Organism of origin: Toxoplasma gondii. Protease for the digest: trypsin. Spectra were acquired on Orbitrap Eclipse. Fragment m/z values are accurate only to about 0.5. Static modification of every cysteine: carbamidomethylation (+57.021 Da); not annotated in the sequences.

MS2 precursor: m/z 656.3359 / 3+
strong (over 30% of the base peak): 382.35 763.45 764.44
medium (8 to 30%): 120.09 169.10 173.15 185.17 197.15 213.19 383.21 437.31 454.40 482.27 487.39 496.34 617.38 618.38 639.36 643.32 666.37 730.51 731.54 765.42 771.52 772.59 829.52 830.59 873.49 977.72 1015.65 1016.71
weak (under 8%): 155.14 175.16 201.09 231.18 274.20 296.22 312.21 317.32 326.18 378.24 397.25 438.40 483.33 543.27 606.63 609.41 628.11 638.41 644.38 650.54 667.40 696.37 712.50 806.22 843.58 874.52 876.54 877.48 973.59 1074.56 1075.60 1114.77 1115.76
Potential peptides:
1. LSPSPDVFFTLPGYEAAR	confident
Formula: C92H135N21O27
Calculated mass: 1965.9836 Da
Precursor mass error: +1.1 ppm
Explained intensity: 45%
Bond coverage: 11 of 17
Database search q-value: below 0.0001
Taxon: Toxoplasma gondii
Fragment assignments:
| m/z | ion |
|---|---|
| 120.09 | F immonium |
| 173.15 | a2 |
| 175.16 | y1 |
| 201.09 | b2 |
| 317.32 | y3 |
| 382.35 | y7++ |
| 454.40 | a5 |
| 482.27 | b5 |
| 483.33 | b5 M+1 |
| 609.41 | y5 |
| 650.54 | prec-H2O+++ |
| 666.37 | y6 |
| 667.40 | y6 M+1 |
| 696.37 | b7 |
| 763.45 | y7 |
| 764.44 | y7 M+1 |
| 843.58 | b8 |
| 876.54 | y8 |
| 977.72 | y9 |